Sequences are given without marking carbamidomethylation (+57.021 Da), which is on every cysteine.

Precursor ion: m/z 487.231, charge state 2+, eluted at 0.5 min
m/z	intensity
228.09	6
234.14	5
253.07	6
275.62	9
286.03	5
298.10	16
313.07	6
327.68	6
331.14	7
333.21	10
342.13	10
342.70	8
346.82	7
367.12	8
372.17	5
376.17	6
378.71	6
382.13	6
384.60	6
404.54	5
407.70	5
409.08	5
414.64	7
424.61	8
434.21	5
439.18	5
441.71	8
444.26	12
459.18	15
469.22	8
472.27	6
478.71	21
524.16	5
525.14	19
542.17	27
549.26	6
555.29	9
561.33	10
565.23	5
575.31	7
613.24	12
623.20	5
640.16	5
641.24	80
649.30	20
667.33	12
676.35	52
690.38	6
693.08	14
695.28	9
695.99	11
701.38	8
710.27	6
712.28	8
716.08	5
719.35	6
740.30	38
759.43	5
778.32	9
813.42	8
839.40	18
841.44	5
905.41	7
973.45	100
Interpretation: CHDEVVSK, probability 90%
PTMs: only the fixed ones
Formula: C39H64N12O15S
Monoisotopic mass: 972.4335 Da
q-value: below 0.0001
Precursor neutral mass: 972.447 Da
Marked peaks:
641.24: b5
676.35: y6
740.30: b6
542.17: b4
478.71: p-NH3^2
298.10: b2
613.24: a5
561.33: y5
333.21: y3
813.42: y7
524.16: b4-H2O

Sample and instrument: Sample from Flavobacterium johnsoniae. Proteolysis was carried out with trypsin. Instrument for these spectra: timsTOF Pro.